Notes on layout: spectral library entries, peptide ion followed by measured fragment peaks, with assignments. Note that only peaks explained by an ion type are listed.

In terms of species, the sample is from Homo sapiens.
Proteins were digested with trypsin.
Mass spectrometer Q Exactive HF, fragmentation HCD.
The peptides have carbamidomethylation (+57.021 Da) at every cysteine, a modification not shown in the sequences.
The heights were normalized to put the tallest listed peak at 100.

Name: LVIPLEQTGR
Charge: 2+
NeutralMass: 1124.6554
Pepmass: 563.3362
#,mz,rel_int [%],Ion
1,158.093,6,y1-NH3
2,175.119,38,y1
3,185.165,100,a2
4,213.160,98,b2
5,400.716,13,y7++
6,461.249,6,y4
7,590.288,12,y5
8,665.417,14,b6
9,703.372,8,y6
10,800.420,62,y7
11,913.505,16,y8
//
Probability correct: 99%

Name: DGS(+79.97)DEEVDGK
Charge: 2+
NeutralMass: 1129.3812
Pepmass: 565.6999
#,mz,rel_int [%],Ion
1,129.103,32,y1-H2O
2,130.087,6,y1-NH3
3,145.061,11,a2
4,147.113,17,y1
5,173.056,19,b2
6,186.124,11,y2-H2O
7,204.135,100,y2
8,242.078,14,b3-H3PO4
9,301.152,7,y3-H2O
10,319.162,72,y3
11,357.105,14,b4-H3PO4
12,418.231,40,y4
13,430.686,43,y8-H3PO4++
14,459.198,47,y9-H3PO4++
15,486.148,16,b5-H3PO4
16,516.711,51,p-H3PO4++
17,529.264,11,y5-H2O
18,547.274,47,y5
19,615.192,16,b6-H3PO4
20,658.307,17,y6-H2O
21,676.317,40,y6
22,714.260,10,b7-H3PO4
23,791.344,18,y7
24,829.286,6,b8-H3PO4
25,860.365,15,y8-H3PO4
26,958.341,5,y8
//
Probability correct: 99%

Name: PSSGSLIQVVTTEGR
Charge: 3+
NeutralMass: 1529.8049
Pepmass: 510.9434
#,mz,rel_int [%],Ion
1,112.087,7,imm(R-NH3)
2,158.093,11,y1-NH3
3,173.129,16,SL-CO internal
4,175.119,41,y1
5,183.113,11,SL-H2O internal
6,185.092,11,b2
7,199.146,8,VV internal
8,201.124,30,SL internal
9,232.141,36,y2
10,242.150,12,IQ internal
11,361.184,13,y3
12,398.168,16,b5-H2O
13,416.177,11,b5
14,462.233,32,y4
15,501.266,22,a6
16,529.261,56,b6
17,563.278,100,y5
18,614.353,8,a7
19,624.331,8,b7-H2O
20,642.345,18,b7
21,662.347,87,y6
22,761.419,43,y7
23,770.402,20,b8
24,872.439,17,y8-NH3
25,889.471,22,y8
//
Probability correct: 99%

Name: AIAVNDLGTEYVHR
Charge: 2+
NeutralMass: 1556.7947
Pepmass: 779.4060
#,mz,rel_int [%],Ion
1,110.072,14,imm(H)
2,136.076,5,imm(Y)
3,143.118,24,AV-CO internal
4,157.134,74,a2
5,158.093,6,y1-NH3
6,171.113,14,AV internal
7,175.119,42,y1
8,185.129,100,b2
9,214.119,5,VN internal
10,230.078,12,ND internal
11,256.166,94,b3
12,285.156,10,AVN internal
13,295.150,5,y2-NH3
14,312.179,24,y2
15,327.239,13,a4
16,329.146,16,VND internal
17,343.162,7,NDL internal
18,355.235,5,b4
19,400.184,15,AVND internal
20,411.245,10,y3
21,567.274,5,b6-NH3
22,574.310,22,y4
23,584.301,5,b6
24,703.358,14,y5
25,804.399,18,y6
26,843.406,5,y7-H2O
27,844.396,4,y7-NH3
28,861.420,99,y7
29,974.508,49,y8
30,1089.534,29,y9
31,1186.544,11,y10-NH3
32,1203.575,61,y10
33,1285.632,5,y11-NH3
34,1302.638,19,y11
35,1356.660,4,y12-NH3
36,1373.681,15,y12
37,1374.688,19,y12 M+1
//
Probability correct: 99%

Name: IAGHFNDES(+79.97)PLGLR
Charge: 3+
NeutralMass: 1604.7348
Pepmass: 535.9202
#,mz,rel_int [%],Ion
1,110.072,20,imm(H)
2,120.081,11,imm(F)
3,157.134,32,a2
4,167.093,13,GH-CO internal
5,175.120,33,y1
6,185.129,26,b2
7,195.089,33,GH internal
8,266.126,34,AGH internal
9,278.185,60,y5++
10,288.204,7,y2
11,312.696,20,y6-H3PO4++
12,342.157,8,GHF internal
13,345.226,100,y3
14,351.215,15,a4
15,378.178,12,b7++
16,379.210,10,b4
17,413.195,13,AGHF internal
18,458.310,60,y4
19,503.261,35,p-H3PO4+++
20,503.596,45,p-H3PO4+++ M+1
21,525.737,8,b10-H3PO4++
22,555.363,50,y5
23,624.385,18,y6-H3PO4
24,633.817,27,y11-H3PO4++
25,640.322,10,b6
26,662.328,35,y12-H3PO4++
27,697.847,69,y13-H3PO4++
28,698.348,80,y13-H3PO4++ M+1
29,753.428,18,y7-H3PO4
30,755.350,14,b7
31,868.455,13,y8-H3PO4
32,884.391,8,b8
33,953.412,17,b9-H3PO4
34,982.500,26,y9-H3PO4
35,1129.569,28,y10-H3PO4
//
Probability correct: 99%

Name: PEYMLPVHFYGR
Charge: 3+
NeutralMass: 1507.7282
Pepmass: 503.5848
#,mz,rel_int [%],Ion
1,110.072,100,imm(H)
2,120.081,42,imm(F)
3,136.076,33,imm(Y)
4,169.133,19,PV-CO internal
5,175.119,40,y1
6,197.130,10,PV internal
7,199.108,66,a2
8,211.144,11,LP internal
9,227.103,37,b2
10,257.140,10,HF-CO internal
11,265.118,20,EY-CO internal
12,267.116,37,YM-CO internal
13,275.103,8,EY-H2O internal
14,285.134,15,HF internal
15,293.113,36,EY internal
16,295.112,26,YM internal
17,334.189,10,PVH internal
18,340.167,35,y5++
19,390.163,20,b3
20,395.205,30,y3
21,406.143,9,EYM-H2O internal
22,424.151,8,EYM internal
23,438.231,19,y7++
24,521.207,13,b4
25,542.271,59,y4
26,634.289,16,b5
27,679.329,52,y5
28,778.403,13,y6
29,875.451,99,y7
30,988.536,13,y8
//
Probability correct: 99%